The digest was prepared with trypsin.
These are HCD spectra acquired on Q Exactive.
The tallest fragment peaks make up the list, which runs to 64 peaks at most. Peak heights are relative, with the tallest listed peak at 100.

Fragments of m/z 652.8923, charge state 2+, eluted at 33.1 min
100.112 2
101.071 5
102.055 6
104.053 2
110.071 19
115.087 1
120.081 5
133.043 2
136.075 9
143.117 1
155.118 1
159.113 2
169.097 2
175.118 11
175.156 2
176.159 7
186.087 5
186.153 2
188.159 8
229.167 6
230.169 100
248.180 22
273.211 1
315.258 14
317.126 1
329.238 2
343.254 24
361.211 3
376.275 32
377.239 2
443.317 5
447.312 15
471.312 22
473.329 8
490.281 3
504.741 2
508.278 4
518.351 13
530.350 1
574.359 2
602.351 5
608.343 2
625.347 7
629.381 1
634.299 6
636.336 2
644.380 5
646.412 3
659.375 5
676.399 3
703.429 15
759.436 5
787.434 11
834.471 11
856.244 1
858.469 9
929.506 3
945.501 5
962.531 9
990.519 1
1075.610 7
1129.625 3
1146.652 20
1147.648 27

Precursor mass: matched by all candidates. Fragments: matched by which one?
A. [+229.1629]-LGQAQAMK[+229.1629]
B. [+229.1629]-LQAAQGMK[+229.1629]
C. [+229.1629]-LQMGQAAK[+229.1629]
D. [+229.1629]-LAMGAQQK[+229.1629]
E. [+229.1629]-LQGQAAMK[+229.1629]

The peptide is [+229.1629]-LQMGQAAK[+229.1629] (C). Compare the matched b and y ions: 4 for A, 6 for B, 14 for C, 6 for D and 6 for E.

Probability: 99%
Identified fragments: 230.169 whole tag | 376.275 y1 | 343.254 b1 | 471.312 b2 | 703.429 y5 | 447.312 y2 | 315.258 a1 | 518.351 y3 | 834.471 y6 | 787.434 b5 | 962.531 y7 | 858.469 b6 | 101.071 Imm-Q | 644.380 parent-NH3^2 | 602.351 b3 | 945.501 y7-NH3 | 443.317 a2 | 659.375 b4 | 759.436 a5 | 929.506 b7 | 646.412 y4 | 574.359 a3 | 104.053 Imm-M | 629.381 y4-NH3 | 317.126 internal-QMG